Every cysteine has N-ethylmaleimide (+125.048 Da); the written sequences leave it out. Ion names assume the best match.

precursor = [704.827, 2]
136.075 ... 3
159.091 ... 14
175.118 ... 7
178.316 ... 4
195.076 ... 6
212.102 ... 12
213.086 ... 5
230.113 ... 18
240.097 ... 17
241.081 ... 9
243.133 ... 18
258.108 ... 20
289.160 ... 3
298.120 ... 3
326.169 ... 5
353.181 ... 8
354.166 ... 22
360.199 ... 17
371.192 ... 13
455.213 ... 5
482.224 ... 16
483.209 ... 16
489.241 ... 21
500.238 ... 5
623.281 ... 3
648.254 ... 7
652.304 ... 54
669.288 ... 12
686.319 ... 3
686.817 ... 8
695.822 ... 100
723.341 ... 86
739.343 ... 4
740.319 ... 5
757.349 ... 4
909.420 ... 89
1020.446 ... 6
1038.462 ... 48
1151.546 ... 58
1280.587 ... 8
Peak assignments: [(175.118, "y1 +R"), (289.160, "y2 +N"), (360.199, "y3 +A"), (489.241, "y4 +E"), (652.304, "y5 +Y"), (723.341, "y6 +A"), (909.420, "y7 +W"), (455.213, "y7++"), (1038.462, "y8 +E"), (1151.546, "y9 +L"), (1280.587, "y10 +E"), (258.108, "b2 +QE"), (371.192, "b3 +L"), (500.238, "b4 +E"), (686.319, "b5 +W"), (757.349, "b6 +A"), (1020.446, "y8-H2O"), (240.097, "b2-H2O"), (241.081, "b2-NH3"), (353.181, "b3-H2O"), (354.166, "b3-NH3"), (482.224, "b4-H2O"), (483.209, "b4-NH3"), (669.288, "b5-NH3"), (739.343, "b6-H2O"), (740.319, "b6-NH3"), (230.113, "a2"), (695.822, "parent-H2O++"), (243.133, "EL internal"), (136.075, "Y immonium"), (159.091, "W immonium")]
Putative peptide: QELEWAYEANR 99%
Modifications: none; Elemental formula: C62H89N17O21; Share of listed intensity explained: 93%; Cleavages seen: 10 of 10; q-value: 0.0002; Protein: GTPase (FGENESH: predicted gene_2.160, A0A0K3C9D0); Position in protein: 167-177; Measured neutral mass: 1407.639 Da; Residues whose order the peaks leave open: none

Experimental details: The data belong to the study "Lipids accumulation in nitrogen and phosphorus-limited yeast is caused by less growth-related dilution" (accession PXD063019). Organisms in this study: Yarrowia lipolytica and Rhodotorula toruloides. Sample conditions: strain: IFO0880; material: cells; method: label-free data-dependent acquisition, Orbitrap Fusion Lumos. Enzymatic digestion was performed using trypsin. Fragmented by HCD.